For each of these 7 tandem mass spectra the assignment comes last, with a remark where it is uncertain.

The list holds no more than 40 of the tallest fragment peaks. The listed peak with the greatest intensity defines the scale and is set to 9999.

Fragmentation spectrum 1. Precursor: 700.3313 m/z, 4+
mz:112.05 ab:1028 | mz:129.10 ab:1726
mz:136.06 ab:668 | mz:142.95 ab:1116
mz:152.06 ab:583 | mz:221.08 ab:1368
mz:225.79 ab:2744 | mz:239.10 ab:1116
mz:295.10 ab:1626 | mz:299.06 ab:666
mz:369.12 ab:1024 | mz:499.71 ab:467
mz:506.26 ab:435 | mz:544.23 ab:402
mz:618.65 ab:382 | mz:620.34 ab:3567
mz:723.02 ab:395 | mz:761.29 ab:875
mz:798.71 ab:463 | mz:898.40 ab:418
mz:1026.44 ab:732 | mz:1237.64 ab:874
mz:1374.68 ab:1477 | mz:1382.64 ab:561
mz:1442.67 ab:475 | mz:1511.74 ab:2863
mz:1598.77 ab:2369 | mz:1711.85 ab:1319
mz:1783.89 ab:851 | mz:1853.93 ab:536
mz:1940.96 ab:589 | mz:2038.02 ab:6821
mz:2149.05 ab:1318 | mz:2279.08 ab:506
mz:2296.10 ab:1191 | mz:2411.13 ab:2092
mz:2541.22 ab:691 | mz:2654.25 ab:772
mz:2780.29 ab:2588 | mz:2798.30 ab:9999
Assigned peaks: 1374.68: y12 | 1511.74: y13 | 1598.77: y14 | 1711.85: y15 | 1853.93: y17 | 618.65: y17^3+ | 1940.96: y18 | 2038.02: y19 | 723.02: y20^3+ | 2296.10: y21 | 2411.13: y22 | 2654.25: y24 | 761.29: b7 | 544.23: b11^2+ | 2149.05: y20-H2O | 2279.08: y21-NH3 | 499.71: b10-H2O^2+ | 2798.30: prec
Rank 1: GSDKDEEPSAALSHGQGYRPC[Carbamidomethyl]GRPAR
Chance of being right: 0.90
Calculated monoisotopic mass: 2797.2950 Da | Error: +0.4 ppm | Protein's organism: Mus musculus | Observed mass: 2797.296 Da

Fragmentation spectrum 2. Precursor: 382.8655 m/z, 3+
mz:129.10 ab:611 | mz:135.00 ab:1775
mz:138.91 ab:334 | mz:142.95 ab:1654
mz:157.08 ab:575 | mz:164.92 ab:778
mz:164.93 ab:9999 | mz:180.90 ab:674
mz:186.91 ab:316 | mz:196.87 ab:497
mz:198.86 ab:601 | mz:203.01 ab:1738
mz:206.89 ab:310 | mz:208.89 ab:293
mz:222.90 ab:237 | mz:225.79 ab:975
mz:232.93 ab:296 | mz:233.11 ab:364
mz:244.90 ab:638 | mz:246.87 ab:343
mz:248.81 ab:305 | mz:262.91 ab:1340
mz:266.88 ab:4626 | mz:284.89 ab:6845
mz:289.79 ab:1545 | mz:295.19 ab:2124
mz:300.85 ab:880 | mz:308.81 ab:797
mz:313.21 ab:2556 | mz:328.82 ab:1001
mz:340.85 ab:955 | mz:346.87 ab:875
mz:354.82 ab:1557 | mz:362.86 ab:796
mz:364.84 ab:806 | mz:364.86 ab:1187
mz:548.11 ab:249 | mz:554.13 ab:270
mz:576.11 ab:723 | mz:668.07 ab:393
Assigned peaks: none
Rank 1: no peptide assigned
Observed mass: 1145.575 Da

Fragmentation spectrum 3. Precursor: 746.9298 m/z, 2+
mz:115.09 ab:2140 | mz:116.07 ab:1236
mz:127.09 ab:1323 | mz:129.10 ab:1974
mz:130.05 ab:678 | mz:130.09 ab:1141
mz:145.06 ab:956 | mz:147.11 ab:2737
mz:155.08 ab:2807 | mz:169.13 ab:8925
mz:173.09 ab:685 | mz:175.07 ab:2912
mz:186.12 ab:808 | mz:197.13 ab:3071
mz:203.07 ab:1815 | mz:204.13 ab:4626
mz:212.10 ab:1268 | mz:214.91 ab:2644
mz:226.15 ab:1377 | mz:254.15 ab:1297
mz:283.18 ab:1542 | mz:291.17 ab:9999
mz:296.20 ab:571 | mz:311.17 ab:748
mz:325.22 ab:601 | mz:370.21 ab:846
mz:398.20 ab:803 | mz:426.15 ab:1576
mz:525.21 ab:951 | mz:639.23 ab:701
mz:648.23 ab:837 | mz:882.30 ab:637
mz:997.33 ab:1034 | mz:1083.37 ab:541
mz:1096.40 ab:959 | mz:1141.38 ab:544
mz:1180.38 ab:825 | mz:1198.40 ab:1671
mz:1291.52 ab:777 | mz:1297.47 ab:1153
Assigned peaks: none
Rank 1: unknown
Observed mass: 1491.845 Da

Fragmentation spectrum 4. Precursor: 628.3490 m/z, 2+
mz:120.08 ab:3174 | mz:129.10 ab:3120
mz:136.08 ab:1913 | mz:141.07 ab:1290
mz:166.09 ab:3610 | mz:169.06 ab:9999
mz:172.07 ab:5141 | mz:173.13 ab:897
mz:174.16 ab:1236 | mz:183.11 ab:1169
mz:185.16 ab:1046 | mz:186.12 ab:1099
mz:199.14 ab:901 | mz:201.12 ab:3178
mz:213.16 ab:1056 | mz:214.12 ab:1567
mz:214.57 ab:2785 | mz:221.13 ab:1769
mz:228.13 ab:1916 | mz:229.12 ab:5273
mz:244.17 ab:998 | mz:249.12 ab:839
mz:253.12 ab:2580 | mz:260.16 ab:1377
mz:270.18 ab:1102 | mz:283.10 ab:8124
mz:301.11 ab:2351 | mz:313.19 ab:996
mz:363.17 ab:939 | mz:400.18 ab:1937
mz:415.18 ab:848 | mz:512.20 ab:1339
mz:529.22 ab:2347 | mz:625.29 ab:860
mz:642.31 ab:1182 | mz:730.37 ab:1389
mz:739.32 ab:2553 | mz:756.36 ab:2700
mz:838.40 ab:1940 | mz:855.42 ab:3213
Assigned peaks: none
Rank 1: not identified
Observed mass: 1254.683 Da

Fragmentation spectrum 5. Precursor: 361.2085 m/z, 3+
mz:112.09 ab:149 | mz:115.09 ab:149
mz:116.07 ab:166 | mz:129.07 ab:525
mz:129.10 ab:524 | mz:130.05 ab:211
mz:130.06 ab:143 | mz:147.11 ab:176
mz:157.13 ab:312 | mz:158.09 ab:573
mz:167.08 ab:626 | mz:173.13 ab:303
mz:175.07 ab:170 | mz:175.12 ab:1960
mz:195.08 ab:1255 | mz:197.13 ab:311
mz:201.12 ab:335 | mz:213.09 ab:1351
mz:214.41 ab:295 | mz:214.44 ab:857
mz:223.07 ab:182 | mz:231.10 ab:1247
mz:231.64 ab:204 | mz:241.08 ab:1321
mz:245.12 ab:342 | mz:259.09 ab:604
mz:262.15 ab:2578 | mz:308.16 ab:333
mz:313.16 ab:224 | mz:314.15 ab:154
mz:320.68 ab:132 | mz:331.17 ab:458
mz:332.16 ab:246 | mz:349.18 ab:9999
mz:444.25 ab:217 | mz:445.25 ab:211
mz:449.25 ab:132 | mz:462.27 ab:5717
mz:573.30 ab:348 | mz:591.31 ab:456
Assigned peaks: none
Rank 1: no confident match
Observed mass: 1080.604 Da

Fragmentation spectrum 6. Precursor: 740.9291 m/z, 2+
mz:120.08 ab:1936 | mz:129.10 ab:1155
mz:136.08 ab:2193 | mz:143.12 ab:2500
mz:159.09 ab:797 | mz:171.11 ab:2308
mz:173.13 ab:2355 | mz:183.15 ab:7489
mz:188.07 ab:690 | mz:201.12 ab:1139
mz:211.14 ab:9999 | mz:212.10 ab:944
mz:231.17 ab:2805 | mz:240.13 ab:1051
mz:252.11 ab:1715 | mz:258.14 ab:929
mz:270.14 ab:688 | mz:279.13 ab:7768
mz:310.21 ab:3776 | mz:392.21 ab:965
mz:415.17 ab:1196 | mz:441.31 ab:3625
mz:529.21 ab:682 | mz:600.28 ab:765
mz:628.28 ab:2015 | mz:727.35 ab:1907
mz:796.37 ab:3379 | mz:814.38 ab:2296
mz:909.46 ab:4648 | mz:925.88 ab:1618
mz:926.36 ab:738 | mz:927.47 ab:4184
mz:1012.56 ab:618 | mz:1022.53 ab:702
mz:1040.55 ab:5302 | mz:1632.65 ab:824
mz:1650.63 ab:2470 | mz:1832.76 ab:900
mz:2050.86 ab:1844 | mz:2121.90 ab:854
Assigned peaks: none
Rank 1: unidentified
Observed mass: 1479.844 Da

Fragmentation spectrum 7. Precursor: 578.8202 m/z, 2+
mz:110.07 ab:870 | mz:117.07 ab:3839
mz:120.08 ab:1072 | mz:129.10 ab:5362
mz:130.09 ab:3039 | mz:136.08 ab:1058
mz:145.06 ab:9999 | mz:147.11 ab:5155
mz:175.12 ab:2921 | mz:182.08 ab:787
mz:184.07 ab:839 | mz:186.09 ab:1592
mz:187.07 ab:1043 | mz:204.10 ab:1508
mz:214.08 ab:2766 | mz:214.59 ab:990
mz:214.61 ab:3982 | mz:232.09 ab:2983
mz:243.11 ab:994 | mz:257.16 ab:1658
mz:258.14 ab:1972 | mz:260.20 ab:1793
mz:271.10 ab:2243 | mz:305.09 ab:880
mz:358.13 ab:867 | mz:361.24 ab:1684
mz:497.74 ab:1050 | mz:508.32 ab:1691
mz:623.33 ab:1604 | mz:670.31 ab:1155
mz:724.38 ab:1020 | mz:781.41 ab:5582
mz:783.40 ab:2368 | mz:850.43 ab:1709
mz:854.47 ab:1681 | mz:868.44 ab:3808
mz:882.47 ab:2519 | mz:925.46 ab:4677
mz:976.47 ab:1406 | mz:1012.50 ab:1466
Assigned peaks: 147.11: y1 | 670.31: b5 | 783.40: b6 | 882.47: b7 | 129.10: y1-H2O | 130.09: y1-NH3 | 257.16: y2-H2O | 258.14: y2-NH3 | 854.47: a7
Rank 1: [Acetyl]-VDREQLVQK
Chance of being right: 0.85
Other contenders: anything else 0.15
Calculated monoisotopic mass: 1155.6248 Da | Error: +0.9 ppm | Protein's organism: Mus musculus | Observed mass: 1155.626 Da

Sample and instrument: The sample material stems from Mus musculus. The study asks how the mitochondrial scaffold protein ASZ1 organises pachytene piRNA biogenesis. ASZ1 was immunoprecipitated from adult wild-type mouse testes, with rabbit IgG as the control, and co-purifying proteins were identified by mass spectrometry. Peptides were generated by digestion with trypsin. Measurements were performed with Q Exactive as the instrument. Where isotope peaks gave a fragment's charge, it was converted to its singly charged m/z.